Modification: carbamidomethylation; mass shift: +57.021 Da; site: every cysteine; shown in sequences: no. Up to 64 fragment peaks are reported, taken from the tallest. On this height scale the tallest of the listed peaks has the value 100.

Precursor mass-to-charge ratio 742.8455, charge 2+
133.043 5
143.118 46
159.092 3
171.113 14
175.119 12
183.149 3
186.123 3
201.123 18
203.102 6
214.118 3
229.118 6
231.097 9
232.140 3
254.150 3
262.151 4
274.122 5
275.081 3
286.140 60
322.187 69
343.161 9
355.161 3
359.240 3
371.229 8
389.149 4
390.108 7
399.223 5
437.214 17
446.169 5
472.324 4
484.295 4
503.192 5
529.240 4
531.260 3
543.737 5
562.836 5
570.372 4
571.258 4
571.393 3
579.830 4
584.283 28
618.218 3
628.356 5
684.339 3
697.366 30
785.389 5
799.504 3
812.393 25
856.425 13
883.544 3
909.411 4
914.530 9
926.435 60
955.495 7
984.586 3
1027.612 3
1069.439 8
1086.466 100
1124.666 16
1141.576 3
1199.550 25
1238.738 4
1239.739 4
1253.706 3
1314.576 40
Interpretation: GIDLCNDIFDFR (99%)
PTMs: only the fixed ones
Chemical formula: C65H97N17O21S
Mass error: -0.1 ppm
Intensity explained: 79%
Cleavages seen: 10 of 11
Marked peaks: [(133.043, "imm. C(cam)"), (143.118, "a(2)"), (171.113, "b(2)"), (175.119, "y(1)"), (201.123, "int ID-CO"), (229.118, "int ID"), (274.122, "int LC"), (275.081, "int CN"), (286.140, "b(3)"), (322.187, "y(2)"), (343.161, "int NDI"), (371.229, "a(4)"), (389.149, "int DLC"), (390.108, "int CND"), (399.223, "b(4)"), (437.214, "y(3)"), (503.192, "int DLCN"), (543.737, "y(8)++"), (584.283, "y(4)"), (697.366, "y(5)"), (812.393, "y(6)"), (909.411, "y(7)-NH3"), (926.435, "y(7)"), (1069.439, "y(8)-NH3"), (1086.466, "y(8)"), (1199.550, "y(9)"), (1314.576, "y(10)")]

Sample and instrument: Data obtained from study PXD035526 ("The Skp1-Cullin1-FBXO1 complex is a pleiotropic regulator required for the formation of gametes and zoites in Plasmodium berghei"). The biological material was derived from Plasmodium berghei anka. Sample conditions: strain: ANKA; extract: anti-HA co-immunoprecipitation.